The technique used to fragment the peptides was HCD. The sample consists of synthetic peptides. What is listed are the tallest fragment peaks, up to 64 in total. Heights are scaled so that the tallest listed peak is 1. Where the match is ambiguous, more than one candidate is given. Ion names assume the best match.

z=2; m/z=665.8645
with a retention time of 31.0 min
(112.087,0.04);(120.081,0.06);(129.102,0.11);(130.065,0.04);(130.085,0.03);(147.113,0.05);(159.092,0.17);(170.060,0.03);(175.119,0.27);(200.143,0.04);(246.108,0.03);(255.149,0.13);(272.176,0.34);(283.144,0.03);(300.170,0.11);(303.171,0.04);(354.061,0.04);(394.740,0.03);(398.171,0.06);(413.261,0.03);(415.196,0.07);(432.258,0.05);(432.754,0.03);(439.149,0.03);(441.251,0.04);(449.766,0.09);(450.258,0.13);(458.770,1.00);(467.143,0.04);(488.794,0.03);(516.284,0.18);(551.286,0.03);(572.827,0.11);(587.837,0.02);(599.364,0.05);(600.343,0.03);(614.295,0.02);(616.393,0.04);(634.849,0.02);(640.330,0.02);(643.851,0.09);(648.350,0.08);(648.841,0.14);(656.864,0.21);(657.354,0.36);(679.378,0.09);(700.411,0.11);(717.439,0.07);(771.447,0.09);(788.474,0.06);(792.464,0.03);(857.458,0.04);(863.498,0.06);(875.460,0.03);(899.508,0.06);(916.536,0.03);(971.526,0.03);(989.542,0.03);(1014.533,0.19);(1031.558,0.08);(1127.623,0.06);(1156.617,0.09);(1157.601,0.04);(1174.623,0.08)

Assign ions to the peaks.
- y1 +R, 175.119
- y5, 616.393
- y6 +T, 717.439
- y7 +A, 788.474
- y7^2+, 394.740
- y8 +Q, 916.536
- y8^2+, 458.770
- y9 +D, 1031.558
- y9^2+, 516.284
- y10^2+ +L, 572.827
- b2 +WL, 300.170
- b3 +D, 415.196
- b5 +QA, 614.295
- b10, 1156.617
- y3-17, 413.261
- y5-17, 599.364
- y6-17, 700.411
- y7-17, 771.447
- y8-17, 899.508
- y8-18^2+, 449.766
- y8-17^2+, 450.258
- y9-17, 1014.533
- y10-17, 1127.623
- a2, 272.176
- prec-18^2+, 656.864
- prec-17^2+, 657.354
- Imm-R-17, 112.087
- Imm-W, 159.092

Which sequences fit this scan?
WLDQATSVVRR, very high, 99%

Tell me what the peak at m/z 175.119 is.
m/z 175.119 is assigned as y1, that is, the last residue (R), charge 1+.

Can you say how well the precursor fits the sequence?
Theoretical m/z = 665.8649, thus error = -0.7 ppm.

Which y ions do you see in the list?
y1, y5, y6, y7, y8, y9 and y10.

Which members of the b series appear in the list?
b2, b3, b5 and b10.